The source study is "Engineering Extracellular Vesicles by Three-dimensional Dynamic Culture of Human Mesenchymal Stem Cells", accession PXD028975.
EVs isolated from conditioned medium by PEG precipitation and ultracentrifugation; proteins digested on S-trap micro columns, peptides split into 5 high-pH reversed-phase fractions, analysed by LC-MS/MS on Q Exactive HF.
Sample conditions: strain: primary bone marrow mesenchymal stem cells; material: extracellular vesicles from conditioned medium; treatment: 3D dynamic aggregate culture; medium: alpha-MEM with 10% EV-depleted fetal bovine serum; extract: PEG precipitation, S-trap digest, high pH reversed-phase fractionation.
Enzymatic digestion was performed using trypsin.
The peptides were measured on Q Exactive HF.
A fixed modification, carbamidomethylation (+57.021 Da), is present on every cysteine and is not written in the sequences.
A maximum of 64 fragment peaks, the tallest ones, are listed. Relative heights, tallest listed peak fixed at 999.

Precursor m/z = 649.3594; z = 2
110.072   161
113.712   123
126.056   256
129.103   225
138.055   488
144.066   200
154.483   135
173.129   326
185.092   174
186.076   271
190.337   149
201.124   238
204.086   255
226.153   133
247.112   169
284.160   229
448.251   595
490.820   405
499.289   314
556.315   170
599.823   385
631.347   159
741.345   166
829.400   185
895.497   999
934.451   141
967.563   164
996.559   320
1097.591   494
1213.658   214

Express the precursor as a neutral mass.
Neutral mass = 2 × (m/z − 1.00728) = 1296.704 Da.

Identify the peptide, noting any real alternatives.
VTTTPKNGPGPTK
Reliability: very high

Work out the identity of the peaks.
y9 (895.497), y9²⁺ (448.251), y11 (1097.591), y12²⁺ (599.823), a2 (173.129), y10 (996.559), y5 (499.289), b2 (201.124), b3-H2O (284.160), y1-H2O (129.103), y6 (556.315), int PK (226.153)

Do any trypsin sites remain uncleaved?
1, located after K6.

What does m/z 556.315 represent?
The annotation at m/z 556.315 is y6, which stands for the last 6 residues (GPGPTK), charge 1+.

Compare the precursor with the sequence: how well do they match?
By calculation the m/z is 649.3592, which means an error of +0.4 ppm.